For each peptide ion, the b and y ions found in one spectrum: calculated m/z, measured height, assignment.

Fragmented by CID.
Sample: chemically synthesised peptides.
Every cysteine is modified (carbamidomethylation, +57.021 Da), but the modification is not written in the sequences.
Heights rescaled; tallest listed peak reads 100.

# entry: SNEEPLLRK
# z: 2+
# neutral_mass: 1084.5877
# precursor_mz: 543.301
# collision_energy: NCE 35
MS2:
202.08 / 13 "b2+"
303.21 / 7 "y2+"
313.72 / 11 "y5++"
331.12 / 13 "b3+"
378.24 / 1 "y6++"
416.30 / 6 "y3+"
442.76 / 21 "y7++"
460.17 / 9 "b4+"
470.25 / 4 "b8++"
499.79 / 11 "y8++"
529.38 / 4 "y4+"
626.43 / 100 "y5+"
670.30 / 2 "b6+"
755.48 / 25 "y6+"
783.39 / 2 "b7+"
884.52 / 13 "y7+"
939.49 / 9 "b8+"

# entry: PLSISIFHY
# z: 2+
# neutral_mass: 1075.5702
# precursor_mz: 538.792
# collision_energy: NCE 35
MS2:
182.08 / 5 "y1+"
211.14 / 24 "b2+"
298.18 / 10 "b3+"
319.14 / 8 "y2+"
411.26 / 5 "b4+"
448.26 / 27 "b8++"
466.21 / 13 "y3+"
498.29 / 2 "b5+"
579.29 / 7 "y4+"
611.38 / 2 "b6+"
666.32 / 33 "y5+"
758.44 / 3 "b7+"
779.41 / 13 "y6+"
866.44 / 100 "y7+"
895.50 / 6 "b8+"
979.52 / 8 "y8+"

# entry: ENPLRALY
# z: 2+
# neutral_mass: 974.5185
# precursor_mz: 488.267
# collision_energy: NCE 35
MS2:
182.08 / 17 "y1+"
244.09 / 32 "b2+"
295.17 / 2 "y2+"
341.15 / 3 "b3+"
366.72 / 36 "y6++"
397.73 / 22 "b7++"
522.30 / 2 "y4+"
610.33 / 2 "b5+"
635.39 / 1 "y5+"
681.37 / 3 "b6+"
732.44 / 100 "y6+"
794.45 / 27 "b7+"

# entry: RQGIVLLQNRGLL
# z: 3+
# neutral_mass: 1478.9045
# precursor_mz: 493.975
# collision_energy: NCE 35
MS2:
334.22 / 3 "b6++"
350.71 / 2 "y6++"
390.76 / 17 "b7++"
407.25 / 5 "y7++"
454.79 / 6 "b8++"
455.27 / 4 "b4+"
458.31 / 2 "y4+"
463.79 / 3 "y8++"
554.34 / 3 "b5+"
572.35 / 6 "y5+"
589.86 / 4 "b10++"
598.38 / 1 "y11++"
618.37 / 21 "b11++"
667.42 / 4 "b6+"
674.91 / 100 "b12++"
700.41 / 10 "y6+"
813.49 / 2 "y7+"

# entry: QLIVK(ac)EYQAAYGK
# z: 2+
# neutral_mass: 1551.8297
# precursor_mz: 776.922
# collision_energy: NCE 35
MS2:
242.15 / 12 "b2+"
355.23 / 40 "b3+"
367.20 / 64 "y3+"
400.70 / 5 "y7++"
438.23 / 47 "y4+"
454.30 / 22 "b4+"
509.27 / 47 "y5+"
550.27 / 8 "y9++"
599.81 / 74 "y10++"
624.41 / 17 "b5+"
637.33 / 30 "y6+"
656.35 / 36 "y11++"
675.36 / 1 "b11++"
703.87 / 1 "b12++"
712.89 / 1 "y12++"
753.45 / 12 "b6+"
800.39 / 55 "y7+"
916.51 / 7 "b7+"
929.44 / 92 "y8+"
1044.57 / 7 "b8+"
1099.54 / 100 "y9+"
1115.61 / 6 "b9+"
1186.65 / 11 "b10+"
1198.61 / 34 "y10+"
1311.69 / 13 "y11+"
1349.71 / 7 "b11+"

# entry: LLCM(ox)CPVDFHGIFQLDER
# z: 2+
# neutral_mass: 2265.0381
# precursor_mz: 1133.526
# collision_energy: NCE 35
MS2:
387.21 / 2 "b3+"
419.19 / 4 "y3+"
532.27 / 4 "y4+"
534.24 / 2 "b4+"
631.32 / 2 "y10++"
660.33 / 8 "y5+"
694.27 / 6 "b5+"
786.89 / 7 "y13++"
807.40 / 39 "y6+"
866.91 / 5 "y14++"
867.89 / 3 "b14++"
890.39 / 7 "b7+"
920.48 / 8 "y7+"
940.43 / 8 "y15++"
977.51 / 61 "y8+"
1005.42 / 29 "b8+"
1020.44 / 30 "y16++"
1046.47 / 1 "b17++"
1076.98 / 5 "y17++"
1114.56 / 32 "y9+"
1152.49 / 3 "b9+"
1261.63 / 100 "y10+"
1289.55 / 27 "b10+"
1346.57 / 5 "b11+"
1376.66 / 28 "y11+"
1459.65 / 23 "b12+"
1475.73 / 2 "y12+"
1572.78 / 41 "y13+"
1606.72 / 9 "b13+"
1732.81 / 7 "y14+"
1734.78 / 6 "b14+"
1847.86 / 6 "b15+"
1962.89 / 27 "b16+"